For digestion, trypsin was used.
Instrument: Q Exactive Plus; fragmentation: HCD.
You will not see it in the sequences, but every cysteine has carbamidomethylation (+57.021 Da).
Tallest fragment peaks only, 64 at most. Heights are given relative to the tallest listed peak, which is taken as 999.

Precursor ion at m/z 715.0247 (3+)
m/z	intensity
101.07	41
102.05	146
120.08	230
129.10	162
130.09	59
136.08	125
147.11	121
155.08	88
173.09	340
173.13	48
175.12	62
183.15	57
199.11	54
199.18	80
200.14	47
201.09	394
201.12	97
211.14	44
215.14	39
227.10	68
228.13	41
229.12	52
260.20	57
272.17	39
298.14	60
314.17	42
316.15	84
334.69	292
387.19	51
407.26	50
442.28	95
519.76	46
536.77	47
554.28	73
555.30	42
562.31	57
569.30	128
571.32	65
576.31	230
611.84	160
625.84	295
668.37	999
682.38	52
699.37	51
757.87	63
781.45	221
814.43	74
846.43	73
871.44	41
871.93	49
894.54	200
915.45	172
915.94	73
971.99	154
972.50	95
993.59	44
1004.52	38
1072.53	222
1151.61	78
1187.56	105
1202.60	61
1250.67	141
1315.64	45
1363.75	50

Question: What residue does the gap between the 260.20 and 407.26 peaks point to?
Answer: It works out to 147.06, which fits phenylalanine (F) (residue mass 147.07).

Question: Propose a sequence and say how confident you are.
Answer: AELSDLAQKDPEFYEFLK - 99%

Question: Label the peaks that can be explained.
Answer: 147.11 [y1+]; 260.20 [y2+]; 407.26 [y3+]; 699.37 [y5+]; 846.43 [y6+]; 1072.53 [y8+]; 536.77 [y8++]; 1187.56 [y9+]; 757.87 [y12++]; 871.93 [y14++]; 915.45 [y15++]; 971.99 [y16++]; 201.09 [b2+]; 314.17 [b3+]; 129.10 [y1-H2O+]; 130.09 [y1-NH3+]; 173.09 [a2+]; 298.14 [int(LSD-H2O)]; 316.15 [int(LSD)]; 387.19 [int(SDLA)]; 101.07 [imm Q]; 102.05 [imm E]; 120.08 [imm F]; 136.08 [imm Y]
Further peaks fit a co-eluting peptide: LPEDVKGPPAFVIIPEAVPR/3 at m/z 715.41, with 175.12 [y1+]; 211.14 [b2+]; 272.17 [y2+]; 442.28 [y4+]; 554.28 [b5+]; 571.32 [y5+]; 668.37 [y6+]; 682.38 [b6+]; 781.45 [y7+]; 894.54 [y8+]; 1151.61 [b11+]; 1250.67 [b12+]